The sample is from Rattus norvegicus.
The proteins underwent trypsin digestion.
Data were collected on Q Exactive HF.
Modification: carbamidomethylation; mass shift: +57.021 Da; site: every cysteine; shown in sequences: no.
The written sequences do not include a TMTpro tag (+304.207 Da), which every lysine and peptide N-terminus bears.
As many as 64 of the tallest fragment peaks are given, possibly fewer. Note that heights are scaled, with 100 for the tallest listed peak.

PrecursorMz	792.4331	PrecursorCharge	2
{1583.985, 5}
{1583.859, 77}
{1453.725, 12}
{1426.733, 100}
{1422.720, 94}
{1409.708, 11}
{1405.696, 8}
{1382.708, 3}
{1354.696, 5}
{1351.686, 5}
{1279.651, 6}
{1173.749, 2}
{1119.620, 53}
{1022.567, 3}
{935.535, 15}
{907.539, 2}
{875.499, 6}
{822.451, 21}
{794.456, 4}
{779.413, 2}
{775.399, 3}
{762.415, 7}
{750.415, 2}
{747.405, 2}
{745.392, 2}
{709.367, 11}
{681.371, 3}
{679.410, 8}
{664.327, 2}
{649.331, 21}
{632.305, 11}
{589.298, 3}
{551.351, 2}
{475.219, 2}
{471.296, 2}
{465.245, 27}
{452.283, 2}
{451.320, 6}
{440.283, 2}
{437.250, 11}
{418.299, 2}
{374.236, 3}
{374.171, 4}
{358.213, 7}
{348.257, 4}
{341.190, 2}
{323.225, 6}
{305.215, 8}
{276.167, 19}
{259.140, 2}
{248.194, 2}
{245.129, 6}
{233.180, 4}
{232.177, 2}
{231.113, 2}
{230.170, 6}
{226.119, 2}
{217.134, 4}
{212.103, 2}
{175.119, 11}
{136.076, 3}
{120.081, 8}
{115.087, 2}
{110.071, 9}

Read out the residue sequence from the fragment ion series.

Precursor: m/z 792.4331; charge: 2+; neutral mass: 1582.852 Da.

The y series is read from the C-terminus and starts from water plus a proton (19.018):
y1 175.119: +156.101 = R
y2 276.167: +101.048 = T
y(n) 649.331: +373.164 = a gap of unknown composition
y(n) 762.415: +113.084 = L/I
y(n) 875.499: +113.084 = L/I
y(n) 1022.567: +147.068 = F
y(n) 1119.620: +97.053 = P
MH+ minus the last y ion: 464.24 = C(+57.02) with the terminal +304.21

Beginning at a proton (1.007), read the b ions from the N-terminus:
b1 465.245: +464.238 = C(+57.02) with the terminal +304.21
b3 709.367: +244.122 = a mass that would fit F + P, or L/I + M
b4 822.451: +113.084 = L/I
b5 935.535: +113.084 = L/I

From these steps alone: CPFLL<gap 373.164>TR. Read L as L or I.

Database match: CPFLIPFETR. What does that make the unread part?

373.164 = PFE (calculated 373.164)
Peptide mass: 1582.850 Da (calculated).

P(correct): 0.99
What each peak is: 120.081: imm(F) | 175.119: y1 | 259.140: y2-17 | 276.167: y2 | 305.215: whole tag | 358.213: int. PFL | 374.171: int. PFE | 437.250: a1 | 465.245: b1 | 471.296: int. PFLI | 475.219: int. PFET | 632.305: y5-17 | 649.331: y5 | 681.371: a3 | 709.367: b3 | 745.392: y6-17 | 762.415: y6 | 794.456: a4 | 822.451: b4 | 875.499: y7 | 907.539: a5 | 935.535: b5 | 1022.567: y8 | 1119.620: y9 | 1583.859: prec